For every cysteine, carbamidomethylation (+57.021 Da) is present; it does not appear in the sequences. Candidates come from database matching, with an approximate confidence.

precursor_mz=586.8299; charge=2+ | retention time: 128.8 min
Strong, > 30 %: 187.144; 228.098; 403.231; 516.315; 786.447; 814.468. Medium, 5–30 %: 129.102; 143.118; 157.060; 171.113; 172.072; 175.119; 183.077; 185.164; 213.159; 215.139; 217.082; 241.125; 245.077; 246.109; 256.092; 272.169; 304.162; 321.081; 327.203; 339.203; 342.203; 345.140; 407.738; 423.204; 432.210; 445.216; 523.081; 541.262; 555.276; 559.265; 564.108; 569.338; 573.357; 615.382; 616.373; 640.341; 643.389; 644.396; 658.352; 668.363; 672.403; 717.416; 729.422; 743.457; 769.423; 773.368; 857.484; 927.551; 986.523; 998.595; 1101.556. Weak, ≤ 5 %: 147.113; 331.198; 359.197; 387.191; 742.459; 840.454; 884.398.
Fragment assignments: 147.113 (y1 +K) | 616.373 (y6) | 717.416 (y7 +T) | 814.468 (y8 +P) | 407.738 (y8^2) | 927.551 (y9 +L) | 998.595 (y10 +A) | 246.109 (b3 +SSA) | 359.197 (b4 +L) | 129.102 (y1-18) | 157.060 (b2-18) | 228.098 (b3-18) | 331.198 (a4) | 387.191 (int TGVE) | 555.276 (int PTGVEA)
Likeliest peptide: SSALPTGVEALK (confidence 99%)
Elemental formula: C51H89N13O18 | Monoisotopic mass: 1171.6449 Da | Precursor mass error: +0.3 ppm | Matched intensity: 30% | Bond coverage: 6 of 11 | Observed mass: 1171.645 Da | Residues whose order the peaks leave open: G7-L11
Probable co-eluting peptide: TLGTDAVDEAGNVIVER, 3+, precursor 586.97. Ions: 175.119 (y1) | 215.139 (b2) | 304.162 (y2) | 403.231 (y3) | 516.315 (y4) | 615.382 (y5) | 729.422 (y6) | 773.368 (b8) | 786.447 (y7) | 857.484 (y8) | 986.523 (y9) | 1101.556 (y10)

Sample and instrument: The biological material was derived from Mycobacterium tuberculosis H37Rv. Peptides were produced with trypsin as the protease. Instrument of acquisition: Orbitrap Eclipse.